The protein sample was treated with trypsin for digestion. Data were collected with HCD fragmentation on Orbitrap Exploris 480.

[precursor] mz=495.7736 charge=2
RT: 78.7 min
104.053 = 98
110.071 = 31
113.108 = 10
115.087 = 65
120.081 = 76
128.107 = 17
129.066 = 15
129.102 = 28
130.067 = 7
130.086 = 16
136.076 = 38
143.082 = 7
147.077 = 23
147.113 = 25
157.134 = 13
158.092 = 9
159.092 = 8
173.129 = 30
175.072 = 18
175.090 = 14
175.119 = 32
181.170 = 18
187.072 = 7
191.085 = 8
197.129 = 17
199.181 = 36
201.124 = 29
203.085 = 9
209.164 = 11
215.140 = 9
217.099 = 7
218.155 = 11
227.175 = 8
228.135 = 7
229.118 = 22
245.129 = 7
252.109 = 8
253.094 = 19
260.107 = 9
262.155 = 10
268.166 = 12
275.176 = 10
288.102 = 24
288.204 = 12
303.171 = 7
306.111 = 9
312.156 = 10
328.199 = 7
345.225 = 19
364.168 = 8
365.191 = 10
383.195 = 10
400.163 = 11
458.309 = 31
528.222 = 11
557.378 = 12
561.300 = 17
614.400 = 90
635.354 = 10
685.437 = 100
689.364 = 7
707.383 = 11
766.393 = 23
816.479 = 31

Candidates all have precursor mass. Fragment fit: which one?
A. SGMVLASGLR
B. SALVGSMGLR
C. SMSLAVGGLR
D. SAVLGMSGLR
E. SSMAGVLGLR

Candidate E: SSMAGVLGLR. Tally of matched b and y ions: 3 for A, 3 for B, 5 for C, 3 for D and 10 for E.

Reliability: 0.99
Peak assignments:
y1	175.12
y2	288.20
y3	345.23
y4	458.31
y5	557.38
y6	614.40
y7	685.44
y8	816.48
b2	175.07
b3	306.11
y1-NH3	158.09
y3-NH3	328.20
b3-H2O	288.10
a2	147.08
internal AGV	228.14
internal MAG	260.11
imm. M	104.05